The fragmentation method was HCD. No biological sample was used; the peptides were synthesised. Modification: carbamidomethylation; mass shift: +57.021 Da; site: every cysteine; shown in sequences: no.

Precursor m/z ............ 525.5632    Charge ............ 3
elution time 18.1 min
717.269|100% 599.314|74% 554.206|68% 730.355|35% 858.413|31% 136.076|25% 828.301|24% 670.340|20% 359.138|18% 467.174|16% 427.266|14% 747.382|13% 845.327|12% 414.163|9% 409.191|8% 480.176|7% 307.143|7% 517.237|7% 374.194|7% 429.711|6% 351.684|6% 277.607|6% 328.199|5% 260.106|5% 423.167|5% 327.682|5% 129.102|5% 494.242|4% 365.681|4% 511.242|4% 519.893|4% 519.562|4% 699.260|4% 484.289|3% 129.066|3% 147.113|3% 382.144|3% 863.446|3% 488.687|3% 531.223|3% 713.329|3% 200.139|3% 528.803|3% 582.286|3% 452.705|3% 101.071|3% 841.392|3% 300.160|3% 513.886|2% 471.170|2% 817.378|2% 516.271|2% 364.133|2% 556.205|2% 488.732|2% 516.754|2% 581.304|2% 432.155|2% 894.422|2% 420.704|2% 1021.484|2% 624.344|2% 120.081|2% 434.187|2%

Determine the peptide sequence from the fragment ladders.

The precursor at m/z 525.5632 with charge 3+ has a neutral mass of 1573.668 Da.

From a start of water plus a proton (19.018), the y ions read from the C-terminal end:
y1 147.113: +128.095 = K
y2 307.143: +160.030 = C(+57.02)
y3 467.174: +160.031 = C(+57.02)
y4 554.206: +87.032 = S
y5 717.269: +163.063 = Y
y6 845.327: +128.058 = Q
Remaining mass between the last y ion and MH+: 729.35 = a gap that this step does not resolve

Here is the b series, read from the N-terminus and starting from a proton (1.007):
b2 200.139: +199.132 = a gap that could be A + K
b3 328.199: +128.060 = Q
b4 427.266: +99.067 = V
b5 484.289: +57.023 = G
b6 599.314: +115.025 = D
b7 730.355: +131.041 = M
b8 858.413: +128.058 = Q
b9 1021.484: +163.071 = Y

Partial sequence: [gap 199.132]QVGDMQYSCCK.

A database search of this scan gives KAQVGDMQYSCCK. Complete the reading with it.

- KA: calculated 199.132, observed 199.132
Its calculated mass is 1573.669 Da, and the precursor gives 1573.668.

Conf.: secure, 99%
Annotation:
| m/z | ion |
|---|---|
| 101.071 | imm(Q) |
| 129.102 | y1-18 |
| 136.076 | imm(Y) |
| 147.113 | y1 |
| 200.139 | b2 |
| 260.106 | int MQ |
| 277.607 | y4^2 |
| 300.160 | b6^2 |
| 307.143 | y2 |
| 328.199 | b3 |
| 359.138 | y5^2 |
| 365.681 | b7^2 |
| 414.163 | y6-18^2 |
| 420.704 | b8-18^2 |
| 423.167 | y6^2 |
| 427.266 | b4 |
| 429.711 | b8^2 |
| 432.155 | int GDMQ |
| 467.174 | y3 |
| 480.176 | y7-17^2 |
| 484.289 | b5 |
| 488.687 | y7^2 |
| 511.242 | b9^2 |
| 519.562 | prec-18^3 |
| 519.893 | prec-17^3 |
| 554.206 | y4 |
| 581.304 | b6-18 |
| 582.286 | b6-17 |
| 599.314 | b6 |
| 699.260 | y5-18 |
| 713.329 | b7-17 |
| 717.269 | y5 |
| 730.355 | b7 |
| 828.301 | y6-17 |
| 841.392 | b8-17 |
| 845.327 | y6 |
| 858.413 | b8 |
| 1021.484 | b9 |